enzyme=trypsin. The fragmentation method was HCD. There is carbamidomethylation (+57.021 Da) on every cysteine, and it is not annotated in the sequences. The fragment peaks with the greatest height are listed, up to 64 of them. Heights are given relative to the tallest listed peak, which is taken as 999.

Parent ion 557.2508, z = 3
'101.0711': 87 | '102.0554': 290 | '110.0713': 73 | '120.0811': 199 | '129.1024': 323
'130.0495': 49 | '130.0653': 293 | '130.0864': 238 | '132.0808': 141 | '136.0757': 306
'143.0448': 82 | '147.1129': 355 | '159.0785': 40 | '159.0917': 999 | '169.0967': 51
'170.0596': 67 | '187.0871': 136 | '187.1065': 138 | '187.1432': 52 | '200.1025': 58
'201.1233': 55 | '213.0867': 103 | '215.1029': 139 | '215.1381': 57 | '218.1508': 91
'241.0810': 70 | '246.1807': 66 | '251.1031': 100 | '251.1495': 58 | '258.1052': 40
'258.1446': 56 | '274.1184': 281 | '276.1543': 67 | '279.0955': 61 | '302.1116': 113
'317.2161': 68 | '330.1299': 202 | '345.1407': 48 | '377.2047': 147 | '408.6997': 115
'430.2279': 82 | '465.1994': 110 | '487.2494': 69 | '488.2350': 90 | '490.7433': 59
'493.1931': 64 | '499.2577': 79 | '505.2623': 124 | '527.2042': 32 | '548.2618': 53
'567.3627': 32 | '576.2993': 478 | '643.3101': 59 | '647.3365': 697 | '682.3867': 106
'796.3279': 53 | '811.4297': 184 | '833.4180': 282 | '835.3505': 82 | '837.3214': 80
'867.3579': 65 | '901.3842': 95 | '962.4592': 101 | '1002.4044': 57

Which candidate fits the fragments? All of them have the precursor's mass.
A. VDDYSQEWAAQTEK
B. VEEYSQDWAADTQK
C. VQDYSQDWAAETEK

A.

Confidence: 99%
Peak identities:
101.07 → Q immonium
102.06 → E immonium
129.10 → y1-H2O+
130.09 → y1-NH3+
136.08 → Y immonium
147.11 → y1+
159.09 → W immonium
187.11 → a2+
200.10 → internal AQ
215.10 → b2+
251.10 → internal YS
258.14 → y2-H2O+
276.15 → y2+
279.10 → internal DY
330.13 → b3+
345.14 → internal SQE
377.20 → y3+
408.70 → y7-NH3++
465.20 → a4+
487.25 → y4-H2O+
488.24 → y4-NH3+
493.19 → b4+
505.26 → y4+
576.30 → y5+
647.34 → y6+
833.42 → y7+
837.32 → b7+
962.46 → y8+